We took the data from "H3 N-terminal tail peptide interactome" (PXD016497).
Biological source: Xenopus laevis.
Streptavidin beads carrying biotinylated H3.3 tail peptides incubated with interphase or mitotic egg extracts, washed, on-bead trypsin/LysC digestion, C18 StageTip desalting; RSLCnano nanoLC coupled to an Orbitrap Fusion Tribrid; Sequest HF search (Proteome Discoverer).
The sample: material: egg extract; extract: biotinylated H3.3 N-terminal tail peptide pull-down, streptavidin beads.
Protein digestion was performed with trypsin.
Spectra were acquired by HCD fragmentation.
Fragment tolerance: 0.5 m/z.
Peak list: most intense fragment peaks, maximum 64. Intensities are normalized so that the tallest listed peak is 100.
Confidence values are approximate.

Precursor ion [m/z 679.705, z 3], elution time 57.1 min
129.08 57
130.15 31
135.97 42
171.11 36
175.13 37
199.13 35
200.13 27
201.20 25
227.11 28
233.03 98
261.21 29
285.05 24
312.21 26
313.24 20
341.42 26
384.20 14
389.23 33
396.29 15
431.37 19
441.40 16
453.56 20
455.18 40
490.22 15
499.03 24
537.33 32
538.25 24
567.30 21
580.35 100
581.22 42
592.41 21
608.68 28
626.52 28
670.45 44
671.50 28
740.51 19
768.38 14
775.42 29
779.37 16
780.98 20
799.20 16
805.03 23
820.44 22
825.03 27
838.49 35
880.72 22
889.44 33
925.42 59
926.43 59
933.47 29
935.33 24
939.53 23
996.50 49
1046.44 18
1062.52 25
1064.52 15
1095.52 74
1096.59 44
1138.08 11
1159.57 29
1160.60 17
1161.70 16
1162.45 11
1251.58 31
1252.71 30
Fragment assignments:
a(2) 233.03
y(10) 1095.52
y(8) 925.42
y(9) 996.50
y(10) M+1 1096.59
y(1) 175.13
y(7) 838.49
y(17)++ 889.44
b(3) 389.23
y(12) 1251.58
y(12) M+1 1252.71
b(2) 261.21
y(15)++ 775.42
y(12)++ 626.52
y(16)++ 825.03
y(2) 312.21
y(9)++ 499.03
y(7)-H2O 820.44
b(7)-H2O 768.38
Assignment: FLQVANLGVVASGQNNIHR
Match probability: 99%
Chemical formula: C89H145N29O26
Backbone bonds with an ion: 10 of 18
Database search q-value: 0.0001
Neutral mass: 2036.093 Da
Stretches of unproven order: F1-L2, A5-L7, G8-V9, G13-I17